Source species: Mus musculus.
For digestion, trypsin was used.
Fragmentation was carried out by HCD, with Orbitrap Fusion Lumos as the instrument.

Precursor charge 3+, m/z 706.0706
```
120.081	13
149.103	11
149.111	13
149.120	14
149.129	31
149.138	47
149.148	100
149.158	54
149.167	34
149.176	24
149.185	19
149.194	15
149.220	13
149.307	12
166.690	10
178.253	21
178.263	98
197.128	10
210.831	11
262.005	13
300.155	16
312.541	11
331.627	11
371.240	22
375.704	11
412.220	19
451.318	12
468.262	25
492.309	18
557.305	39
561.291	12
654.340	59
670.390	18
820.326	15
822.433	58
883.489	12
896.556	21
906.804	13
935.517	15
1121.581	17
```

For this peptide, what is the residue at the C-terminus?
Arginine, i.e. R.

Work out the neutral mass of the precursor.
Evaluating 3 × (m/z − 1.00728) gives 2115.190 Da.

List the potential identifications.
(+304.21)-SDFPAIEGVLLLGEPVR (secure)

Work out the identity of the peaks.
120.08 [imm. F]; 300.16 [internal IEG]; 371.24 [y3]; 557.31 [y5]; 654.34 [b3]; 670.39 [y6]; 822.43 [b5]; 896.56 [y8]; 935.52 [b6]; 1121.58 [b8]

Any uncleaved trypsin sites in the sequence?
No missed sites.

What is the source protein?
Haloacid dehalogenase-like hydrolase domain-containing 5 (Hdhd5, Q91WM2), residues 183 to 199.

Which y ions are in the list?
y3, y5, y6 and y8.

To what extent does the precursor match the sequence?
Referenced to the computed m/z of 706.0706, the error is 0.0 ppm.